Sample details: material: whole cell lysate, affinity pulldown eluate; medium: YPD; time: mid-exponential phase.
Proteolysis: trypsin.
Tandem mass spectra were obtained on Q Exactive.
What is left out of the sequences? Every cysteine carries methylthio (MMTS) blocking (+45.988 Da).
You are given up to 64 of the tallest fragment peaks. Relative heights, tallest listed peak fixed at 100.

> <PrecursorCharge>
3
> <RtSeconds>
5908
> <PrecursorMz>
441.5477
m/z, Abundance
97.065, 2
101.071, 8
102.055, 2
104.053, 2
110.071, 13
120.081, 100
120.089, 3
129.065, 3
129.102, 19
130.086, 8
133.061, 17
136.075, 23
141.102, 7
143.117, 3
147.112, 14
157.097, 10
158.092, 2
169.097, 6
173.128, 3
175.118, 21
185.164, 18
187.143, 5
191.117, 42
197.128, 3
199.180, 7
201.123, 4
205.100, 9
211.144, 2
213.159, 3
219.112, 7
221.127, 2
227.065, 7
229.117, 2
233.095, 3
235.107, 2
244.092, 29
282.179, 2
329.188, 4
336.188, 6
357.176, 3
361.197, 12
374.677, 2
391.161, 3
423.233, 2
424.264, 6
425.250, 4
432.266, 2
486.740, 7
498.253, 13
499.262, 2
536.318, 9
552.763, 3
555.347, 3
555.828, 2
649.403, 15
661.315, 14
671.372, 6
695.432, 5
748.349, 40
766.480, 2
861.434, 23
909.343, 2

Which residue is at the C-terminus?
Arginine (R)

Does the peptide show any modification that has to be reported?
No, none.

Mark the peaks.
y1 +R: 175.118
y2 +W: 361.197
y3 +H: 498.253
y4 +Y: 661.315
y5 +S: 748.349
y5^2+: 374.677
y6 +L: 861.434
y8^2+ +DQ: 552.763
b2 +AF: 219.112
y1-NH3: 158.092
y7-NH3^2+: 486.740
a2: 191.117
int. LS-CO: 173.128
int. LS: 201.123
int. DQ: 244.092
int. DQL: 357.176
int. FDQ: 391.161
imm(Q): 101.071
imm(H): 110.071
imm(F): 120.081
imm(Y): 136.075

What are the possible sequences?
AFDQLSYHWR
How sure: 99%